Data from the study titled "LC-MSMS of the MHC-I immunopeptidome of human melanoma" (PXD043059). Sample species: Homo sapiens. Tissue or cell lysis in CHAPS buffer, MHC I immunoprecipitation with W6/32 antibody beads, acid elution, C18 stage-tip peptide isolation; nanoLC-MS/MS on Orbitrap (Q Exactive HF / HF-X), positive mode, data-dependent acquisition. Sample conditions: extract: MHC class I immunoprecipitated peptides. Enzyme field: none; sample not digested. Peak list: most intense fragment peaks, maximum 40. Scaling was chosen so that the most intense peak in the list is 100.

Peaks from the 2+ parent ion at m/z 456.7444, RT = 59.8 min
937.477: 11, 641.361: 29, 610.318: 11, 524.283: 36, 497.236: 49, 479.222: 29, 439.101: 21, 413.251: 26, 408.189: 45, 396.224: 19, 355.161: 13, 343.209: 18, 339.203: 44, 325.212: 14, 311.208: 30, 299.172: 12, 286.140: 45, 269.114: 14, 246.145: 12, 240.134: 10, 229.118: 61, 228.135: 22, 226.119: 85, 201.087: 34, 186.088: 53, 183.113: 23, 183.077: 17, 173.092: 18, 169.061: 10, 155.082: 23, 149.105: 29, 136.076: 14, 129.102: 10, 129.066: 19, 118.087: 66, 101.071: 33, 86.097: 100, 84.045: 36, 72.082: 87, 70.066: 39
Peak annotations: {"118.09": "y1", "246.15": "y2", "641.36": "y7", "201.09": "b2", "497.24": "b6", "610.32": "b7", "228.14": "y2-H2O", "229.12": "y2-NH3", "286.14": "y3-NH3", "183.08": "b2-H2O", "408.19": "b5-H2O", "479.22": "b6-H2O", "173.09": "a2", "129.07": "int(GA)", "155.08": "int(PG)", "186.09": "int(GQ)", "226.12": "int(APG)", "240.13": "int(AAP)", "299.17": "int(LGQ)", "339.20": "int(PGAL)", "396.22": "int(PGALG)", "524.28": "int(PGALGQ)", "70.07": "imm. P", "72.08": "imm. V", "84.05": "imm. E-H2O", "86.10": "imm. L/I", "101.07": "imm. Q"}
ID: EAAPGALGQV - near certain
Modifications: none
Molecular formula: C39H65N11O14
Matched intensity: 82%
Taxon: Homo sapiens
Order not shown by the fragments: E1-A2, P4-A6